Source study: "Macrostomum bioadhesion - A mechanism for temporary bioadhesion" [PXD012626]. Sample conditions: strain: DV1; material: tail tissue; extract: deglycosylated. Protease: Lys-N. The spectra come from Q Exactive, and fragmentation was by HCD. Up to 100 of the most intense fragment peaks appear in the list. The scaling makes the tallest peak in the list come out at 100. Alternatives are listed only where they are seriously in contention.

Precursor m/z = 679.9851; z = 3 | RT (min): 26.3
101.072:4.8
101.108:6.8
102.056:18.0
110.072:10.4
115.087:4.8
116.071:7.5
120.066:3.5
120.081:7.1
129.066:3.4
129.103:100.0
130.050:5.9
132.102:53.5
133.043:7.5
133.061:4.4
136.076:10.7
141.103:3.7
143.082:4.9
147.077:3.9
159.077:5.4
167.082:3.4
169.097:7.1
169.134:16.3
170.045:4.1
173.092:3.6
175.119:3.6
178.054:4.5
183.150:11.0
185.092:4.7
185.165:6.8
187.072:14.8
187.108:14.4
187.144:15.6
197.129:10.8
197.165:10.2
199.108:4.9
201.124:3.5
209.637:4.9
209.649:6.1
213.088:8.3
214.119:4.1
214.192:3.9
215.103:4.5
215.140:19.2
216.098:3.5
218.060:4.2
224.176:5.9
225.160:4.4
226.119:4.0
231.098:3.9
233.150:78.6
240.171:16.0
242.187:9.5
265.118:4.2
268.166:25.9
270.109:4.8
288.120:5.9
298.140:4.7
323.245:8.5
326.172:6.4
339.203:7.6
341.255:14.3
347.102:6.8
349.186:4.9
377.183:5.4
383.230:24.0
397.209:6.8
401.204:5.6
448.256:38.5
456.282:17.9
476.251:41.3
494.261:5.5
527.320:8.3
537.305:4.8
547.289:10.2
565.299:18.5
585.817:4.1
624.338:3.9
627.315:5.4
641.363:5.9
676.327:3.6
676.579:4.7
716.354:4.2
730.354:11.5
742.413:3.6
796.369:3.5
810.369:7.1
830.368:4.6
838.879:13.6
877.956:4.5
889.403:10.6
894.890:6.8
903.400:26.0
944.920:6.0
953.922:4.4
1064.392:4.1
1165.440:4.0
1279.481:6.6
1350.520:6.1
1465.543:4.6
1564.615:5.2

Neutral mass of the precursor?
In daltons, 2036.933, from (m/z − 1.00728) × 3.

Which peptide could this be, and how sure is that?
KLVDANTSNARC(cam)EC(cam)GETL
Reliability: high

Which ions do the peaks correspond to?
233.150: y2, 132.102: y1, 903.400: b16(2+), 215.140: y2-H2O, 102.056: imm. E, 456.282: b4, 341.255: b3, 838.879: b15(2+), 730.354: b13(2+), 242.187: b2, 323.245: b3-H2O, 527.320: b5, 133.043: imm. C(cam), 810.369: b14(2+), 101.108: a1, 894.890: b16-NH3(2+), 347.102: int. EC(cam)G, 944.920: b17-H2O(2+), 224.176: b2-H2O, 641.363: b6, 288.120: int. GET, 401.204: y4-H2O, 270.109: int. GET-H2O, 830.368: b15-NH3(2+), 225.160: b2-NH3, 953.922: b17(2+), 585.817: b11(2+), 624.338: b6-NH3, 214.192: a2, 742.413: b7